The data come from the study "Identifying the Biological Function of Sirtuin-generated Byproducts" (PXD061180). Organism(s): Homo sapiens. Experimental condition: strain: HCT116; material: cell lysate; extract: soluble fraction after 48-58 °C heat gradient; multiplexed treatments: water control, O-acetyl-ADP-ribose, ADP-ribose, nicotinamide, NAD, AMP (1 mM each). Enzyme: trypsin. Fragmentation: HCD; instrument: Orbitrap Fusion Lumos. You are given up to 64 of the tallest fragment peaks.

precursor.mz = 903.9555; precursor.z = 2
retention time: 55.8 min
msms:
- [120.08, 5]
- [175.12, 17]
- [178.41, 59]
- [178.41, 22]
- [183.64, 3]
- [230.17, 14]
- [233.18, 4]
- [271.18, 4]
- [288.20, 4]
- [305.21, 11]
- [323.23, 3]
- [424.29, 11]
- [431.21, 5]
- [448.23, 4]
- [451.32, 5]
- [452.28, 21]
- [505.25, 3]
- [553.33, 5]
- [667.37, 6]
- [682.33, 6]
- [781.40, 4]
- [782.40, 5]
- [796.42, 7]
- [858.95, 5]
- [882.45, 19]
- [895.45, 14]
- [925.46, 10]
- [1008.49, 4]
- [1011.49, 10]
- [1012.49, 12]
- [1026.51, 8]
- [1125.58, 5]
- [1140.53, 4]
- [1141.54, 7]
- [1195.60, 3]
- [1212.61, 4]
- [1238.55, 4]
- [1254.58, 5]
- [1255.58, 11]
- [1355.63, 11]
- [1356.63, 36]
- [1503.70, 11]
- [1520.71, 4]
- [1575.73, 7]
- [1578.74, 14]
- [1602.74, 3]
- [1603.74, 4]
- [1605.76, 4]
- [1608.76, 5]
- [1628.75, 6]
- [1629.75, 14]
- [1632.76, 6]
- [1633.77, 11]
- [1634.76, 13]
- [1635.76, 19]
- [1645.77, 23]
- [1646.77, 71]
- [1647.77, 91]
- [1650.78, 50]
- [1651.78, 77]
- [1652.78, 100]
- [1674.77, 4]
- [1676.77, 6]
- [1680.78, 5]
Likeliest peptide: (tmtpro)-FTNEETVSFC(cam)LR
P(correct): 0.99
Modifications: a TMTpro tag on the N-terminus and carbamidomethylation on C10
Chemical formula: C73[13C]7H124N18[15N]2O25S
Share of listed intensity explained: 21%
Bonds covered: 11 of 11
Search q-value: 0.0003
Measured neutral mass: 1805.896 Da
Peak assignments: 452.28 b(1), 882.45 y(7), 175.12 y(1), 1012.49 y(8) 13C, 305.21 whole tag, 424.29 a(1), 1355.63 y(11), 1011.49 y(8), 925.46 b(5), 1026.51 b(6), 796.42 b(4), 682.33 y(5), 667.37 b(3), 431.21 y(3)-NH3, 1125.58 b(7), 1254.58 y(10), 120.08 imm F, 553.33 b(2), 271.18 y(2)-NH3, 1008.49 b(6)-H2O, 1140.53 y(9), 448.23 y(3), 288.20 y(2), 1212.61 b(8), 781.40 y(6)